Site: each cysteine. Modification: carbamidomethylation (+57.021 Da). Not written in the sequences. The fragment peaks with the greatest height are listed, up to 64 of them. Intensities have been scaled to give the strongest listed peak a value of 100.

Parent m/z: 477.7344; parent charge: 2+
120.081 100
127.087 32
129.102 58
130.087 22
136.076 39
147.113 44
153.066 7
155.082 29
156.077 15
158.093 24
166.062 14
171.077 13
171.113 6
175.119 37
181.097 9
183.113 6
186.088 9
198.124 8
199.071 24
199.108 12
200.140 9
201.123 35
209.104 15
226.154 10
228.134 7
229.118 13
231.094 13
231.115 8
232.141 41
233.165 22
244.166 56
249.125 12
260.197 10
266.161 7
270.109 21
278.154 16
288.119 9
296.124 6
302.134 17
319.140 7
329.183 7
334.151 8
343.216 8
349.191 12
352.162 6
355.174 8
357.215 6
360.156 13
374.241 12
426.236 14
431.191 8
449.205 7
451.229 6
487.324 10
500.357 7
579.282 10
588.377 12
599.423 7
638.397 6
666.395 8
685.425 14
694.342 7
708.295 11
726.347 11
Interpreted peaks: 147.113 y1 +K, 278.154 y2 +M, 349.191 y3 +A, 579.282 y5 +TE, 726.347 y6 +F, 229.118 b2 +VE, 129.102 y1-H2O, 130.087 y1-NH3, 201.123 a2, 302.134 internal TEA, 449.205 internal FTEA, 120.081 immonium F
Match: VEFTEAMK, probability 0.98
Elemental formula: C42H67N9O14S | Precursor error: +1.5 ppm | Bonds covered: 5 of 7 | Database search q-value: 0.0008 | From protein: Beta sliding clamp (dnaN, Q73R60) | Protein's organism: Treponema denticola | Observed mass: 953.454 Da | Stretches of unproven order: V1-E2, T4-E5

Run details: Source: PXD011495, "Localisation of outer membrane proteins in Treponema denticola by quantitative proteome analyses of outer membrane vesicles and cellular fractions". In terms of species, the sample is from Treponema denticola ATCC 35405. Experimental condition: strain: ATCC 35405. The proteins underwent trypsin digestion. The fragmentation method was HCD, and the measurements were made on Q Exactive.